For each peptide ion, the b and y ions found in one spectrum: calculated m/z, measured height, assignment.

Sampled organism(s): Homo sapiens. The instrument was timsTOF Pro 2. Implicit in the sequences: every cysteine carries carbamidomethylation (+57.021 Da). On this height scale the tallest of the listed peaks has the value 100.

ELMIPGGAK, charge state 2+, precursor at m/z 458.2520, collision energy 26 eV
243.1339 8 b2
275.1714 4 y3
332.1928 7 y4
374.1744 2 b3
429.2456 100 y5
487.2585 1 b4
542.3297 44 y6
673.3702 53 y7
786.4542 6 y8

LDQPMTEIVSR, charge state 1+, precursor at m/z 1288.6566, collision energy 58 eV
454.2296 34 b4
815.3604 50 b7
928.4445 18 b8
932.4870 32 y8
1060.5455 100 y9
1114.5449 29 b10

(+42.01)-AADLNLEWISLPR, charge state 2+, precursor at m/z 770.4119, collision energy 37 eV
272.1717 39 y2
300.1190 35 b3
385.2558 40 y3
413.2031 60 b4
472.2878 48 y4
527.2460 49 b5
585.3719 24 y5
640.3301 31 b6
769.3727 23 b7
771.4512 64 y6
900.4938 100 y7
955.4520 16 b8
1013.5778 34 y8
1068.5360 14 b9
1127.6207 35 y9
1240.7048 21 y10
1355.7318 5 y11

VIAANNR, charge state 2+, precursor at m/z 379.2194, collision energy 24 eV
213.1598 9 b2
289.1619 27 y2
403.2048 23 y3
474.2419 11 y4
545.2791 100 y5
658.3631 33 y6

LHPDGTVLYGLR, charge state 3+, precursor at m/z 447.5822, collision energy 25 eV
345.2245 55 y3
463.2299 56 b4
508.2878 93 y4
621.2991 42 b6
621.3719 77 y5
720.3675 100 b7
720.4403 77 y6
833.4516 11 b8

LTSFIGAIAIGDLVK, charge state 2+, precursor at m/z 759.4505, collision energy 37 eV
449.2395 29 b4
531.3137 77 y5
562.3235 48 b5
619.3450 33 b6
644.3978 100 y6
690.3821 72 b7
715.4349 55 y7
828.5189 37 y8
899.5560 48 y9
956.5775 52 y10
1044.6088 51 b11
1069.6616 11 y11
1216.7300 10 y12
1371.7882 12 b14

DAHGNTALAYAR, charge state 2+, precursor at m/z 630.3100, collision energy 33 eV
324.1302 100 b3
381.1517 35 b4
480.2565 62 y4
495.1946 33 b5
593.3406 44 y5
596.2423 20 b6
664.3777 46 y6
667.2794 33 b7
765.4254 81 y7
780.3635 24 b8
851.4006 46 b9
879.4683 9 y8
936.4897 35 y9
1014.4639 25 b10
1073.5487 37 y10

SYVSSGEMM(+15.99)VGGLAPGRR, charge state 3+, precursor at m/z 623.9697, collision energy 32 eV
251.1026 15 b2
350.1711 5 b3
392.2328 2 y8^2+
437.2031 3 b4
441.7670 3 y9^2+
485.2943 5 y4
515.2847 2 y10^2+
524.2351 2 b5
556.3314 1 y5
580.8050 8 y11^2+
581.2566 2 b6
645.3263 9 y12^2+
673.8370 24 y13^2+
710.2991 2 b7
717.3530 26 y14^2+
726.4370 5 y7
760.8690 100 y15^2+
783.4584 4 y8
810.4033 70 y16^2+
841.3397 2 b8
882.5268 1 y9
891.9349 2 y17^2+
1029.5623 2 y10
1433.6987 1 y14

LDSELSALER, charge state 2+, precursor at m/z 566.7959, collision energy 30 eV
229.1183 38 b2
417.2456 65 y3
445.1929 37 b4
488.2827 41 y4
558.2770 33 b5
575.3148 100 y5
688.3988 94 y6
817.4414 39 y7
904.4734 88 y8
958.4728 7 b9
1019.5004 59 y9

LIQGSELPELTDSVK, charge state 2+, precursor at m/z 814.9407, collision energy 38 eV
448.2402 92 y4
628.3301 70 b6
741.4141 72 b7
888.4673 23 y8
1001.5513 100 y9
1130.5940 83 y10
1181.6412 79 b11
1274.6475 68 y12
1402.7061 91 y13

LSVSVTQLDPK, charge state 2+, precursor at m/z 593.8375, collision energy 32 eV
201.1234 38 b2
244.1656 53 y2
359.1925 50 y3
387.2238 45 b4
472.2766 65 y4
587.3399 39 b6
600.3351 22 y5
701.3828 100 y6
715.3985 18 b7
800.4512 46 y7
828.4825 17 b8
887.4833 86 y8
943.5095 38 b9
986.5517 26 y9
1073.5837 48 y10